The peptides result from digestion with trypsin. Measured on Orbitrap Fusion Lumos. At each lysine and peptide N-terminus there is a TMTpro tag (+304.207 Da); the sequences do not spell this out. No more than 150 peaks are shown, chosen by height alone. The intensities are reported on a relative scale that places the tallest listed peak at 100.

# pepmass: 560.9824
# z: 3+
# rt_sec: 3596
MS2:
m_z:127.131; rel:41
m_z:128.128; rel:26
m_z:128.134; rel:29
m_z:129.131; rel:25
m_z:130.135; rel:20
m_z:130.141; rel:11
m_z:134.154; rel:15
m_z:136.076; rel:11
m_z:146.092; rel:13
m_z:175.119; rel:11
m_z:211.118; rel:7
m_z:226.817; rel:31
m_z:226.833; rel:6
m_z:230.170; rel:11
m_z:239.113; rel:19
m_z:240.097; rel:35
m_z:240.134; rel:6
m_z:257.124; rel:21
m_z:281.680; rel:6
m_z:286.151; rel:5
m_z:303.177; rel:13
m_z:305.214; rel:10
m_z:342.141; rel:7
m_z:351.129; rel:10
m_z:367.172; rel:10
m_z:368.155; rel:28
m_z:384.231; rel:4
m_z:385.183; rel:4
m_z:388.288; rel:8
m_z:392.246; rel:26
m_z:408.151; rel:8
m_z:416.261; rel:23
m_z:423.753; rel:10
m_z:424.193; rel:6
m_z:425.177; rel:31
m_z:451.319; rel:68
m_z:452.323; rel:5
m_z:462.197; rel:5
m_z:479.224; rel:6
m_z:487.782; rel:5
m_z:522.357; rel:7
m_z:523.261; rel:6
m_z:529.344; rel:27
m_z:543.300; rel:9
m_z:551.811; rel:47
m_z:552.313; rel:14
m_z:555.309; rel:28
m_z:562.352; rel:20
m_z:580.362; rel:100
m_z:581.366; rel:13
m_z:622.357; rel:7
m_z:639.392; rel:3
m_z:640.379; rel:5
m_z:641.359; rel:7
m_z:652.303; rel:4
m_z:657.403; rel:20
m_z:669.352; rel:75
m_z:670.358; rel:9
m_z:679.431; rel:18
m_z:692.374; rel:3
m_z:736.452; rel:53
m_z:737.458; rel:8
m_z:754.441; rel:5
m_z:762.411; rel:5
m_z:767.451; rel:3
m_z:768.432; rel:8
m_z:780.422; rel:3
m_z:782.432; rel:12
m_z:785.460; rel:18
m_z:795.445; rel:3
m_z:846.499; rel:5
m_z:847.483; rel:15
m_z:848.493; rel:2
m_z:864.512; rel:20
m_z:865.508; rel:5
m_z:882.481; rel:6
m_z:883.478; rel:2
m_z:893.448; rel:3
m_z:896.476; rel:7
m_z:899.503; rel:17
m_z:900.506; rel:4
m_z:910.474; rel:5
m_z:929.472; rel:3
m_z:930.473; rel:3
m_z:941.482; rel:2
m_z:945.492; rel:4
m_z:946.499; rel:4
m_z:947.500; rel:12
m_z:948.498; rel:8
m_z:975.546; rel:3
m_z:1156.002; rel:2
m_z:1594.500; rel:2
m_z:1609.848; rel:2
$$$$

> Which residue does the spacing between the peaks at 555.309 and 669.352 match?
The residue matching the gap of 114.043 is asparagine (N), residue mass 114.043.

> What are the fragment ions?
669.352 [b3], 127.131 [reporter ion], 128.134 [reporter ion], 555.309 [b2], 529.344 [y4], 392.246 [b1], 128.128 [reporter ion], 129.131 [reporter ion], 416.261 [y3], 657.403 [y5], 130.135 [reporter ion], 785.460 [y6], 899.503 [y7], 134.154 [reporter ion], 303.177 [y2], 782.432 [b4], 136.076 [immonium Y], 175.119 [y1], 130.141 [reporter ion], 305.214 [whole tag], 670.358 [b3+i], 768.432 [y6-17], 896.476 [b5], 641.359 [a3], 882.481 [y7-17], 286.151 [y2-17], 754.441 [a4], 640.379 [y5-17], 900.506 [y7+i], 883.478 [y7-17+i]

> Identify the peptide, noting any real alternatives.
#1 SYNLNQQLLQR - 99%